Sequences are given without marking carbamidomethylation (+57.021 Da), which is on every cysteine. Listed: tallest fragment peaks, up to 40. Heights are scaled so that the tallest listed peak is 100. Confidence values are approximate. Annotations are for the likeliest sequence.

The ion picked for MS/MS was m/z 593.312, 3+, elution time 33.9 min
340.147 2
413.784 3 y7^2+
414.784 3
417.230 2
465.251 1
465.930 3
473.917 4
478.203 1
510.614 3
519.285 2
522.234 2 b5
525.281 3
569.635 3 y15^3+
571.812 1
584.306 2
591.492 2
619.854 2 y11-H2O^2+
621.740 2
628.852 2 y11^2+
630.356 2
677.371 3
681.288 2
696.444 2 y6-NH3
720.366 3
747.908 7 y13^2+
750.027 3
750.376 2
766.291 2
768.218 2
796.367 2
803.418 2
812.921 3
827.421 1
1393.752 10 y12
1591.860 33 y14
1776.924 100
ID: ADPTHEGEDLLAVVRR
Confidence: 90%
Mods: none | Elemental formula: C75H124N24O26 | Theoretical neutral mass: 1776.9119 Da | Explained intensity: 29% | Bond coverage: 6 of 15 | Species: Chlamydomonas reinhardtii

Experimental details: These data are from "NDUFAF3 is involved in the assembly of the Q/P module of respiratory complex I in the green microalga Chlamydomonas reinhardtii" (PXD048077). Derived from Chlamydomonas reinhardtii. The digest was prepared with trypsin. MS/MS acquired on Q Exactive.